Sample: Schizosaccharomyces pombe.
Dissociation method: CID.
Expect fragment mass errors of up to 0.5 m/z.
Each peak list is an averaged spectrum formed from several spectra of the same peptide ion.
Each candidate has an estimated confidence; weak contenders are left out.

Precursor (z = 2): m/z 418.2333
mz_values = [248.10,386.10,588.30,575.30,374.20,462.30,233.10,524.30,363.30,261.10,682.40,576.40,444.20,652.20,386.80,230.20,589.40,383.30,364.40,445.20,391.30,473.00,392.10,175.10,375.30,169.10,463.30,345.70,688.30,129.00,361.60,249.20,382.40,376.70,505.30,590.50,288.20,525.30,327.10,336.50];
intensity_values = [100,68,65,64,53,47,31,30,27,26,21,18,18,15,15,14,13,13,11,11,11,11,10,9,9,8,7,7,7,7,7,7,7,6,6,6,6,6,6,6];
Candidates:
1) M(ox)LLVDTK, high
Theoretical neutral mass: 834.4521 Da
Backbone bonds with an ion: 5 of 6
Stretches of unproven order: T6-K7
Annotation: y1-H2O at 129.00, y2-H2O at 230.20, a2 at 233.10, y2 at 248.10, b2 at 261.10, y5²⁺ at 288.20, y3 at 363.30, b3 at 374.20, b3 isotope at 375.30, y4-H2O at 444.20, y4 at 462.30, y4 isotope at 463.30, y5 at 575.30, y5 isotope at 576.40, b5 at 588.30, b5 isotope at 589.40, y6 at 688.30